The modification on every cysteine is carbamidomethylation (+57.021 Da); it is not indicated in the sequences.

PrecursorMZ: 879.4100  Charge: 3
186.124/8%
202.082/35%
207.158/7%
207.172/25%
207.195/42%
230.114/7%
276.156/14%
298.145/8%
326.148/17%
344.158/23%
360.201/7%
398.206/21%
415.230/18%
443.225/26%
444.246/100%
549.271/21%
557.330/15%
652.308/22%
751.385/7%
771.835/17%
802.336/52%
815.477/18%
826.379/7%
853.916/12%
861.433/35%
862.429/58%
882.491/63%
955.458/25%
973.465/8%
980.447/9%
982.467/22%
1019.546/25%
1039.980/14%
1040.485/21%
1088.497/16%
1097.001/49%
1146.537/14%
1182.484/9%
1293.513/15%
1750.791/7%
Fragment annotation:
276.156	y2 +EK
444.246	y4 +PA
557.330	y5 +L
882.491	y8 +PEV
1019.546	y9 +H
853.916	y15++
982.467	y17++ +EQ
1039.980	y18++ +D
1097.001	y19++ +N
1146.537	y20++ +V
230.114	b3 +AAS
344.158	b4 +N
443.225	b5 +V
973.465	y17-H2O++
1088.497	y19-NH3++
326.148	b4-H2O
415.230	a5
202.082	int(SN)
1040.485	y18++ isotope
Best hit: AASNVNDEQDDEAEKHPEVLPAEK selected as M+1 (confidence 90%)
Organism: Homo sapiens; Order not shown by the fragments: A1-S3, E8-Q9, D10-K15, P17-V19, P21-A22, E23-K24

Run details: Taxonomy: Homo sapiens. The data were collected using HCD fragmentation.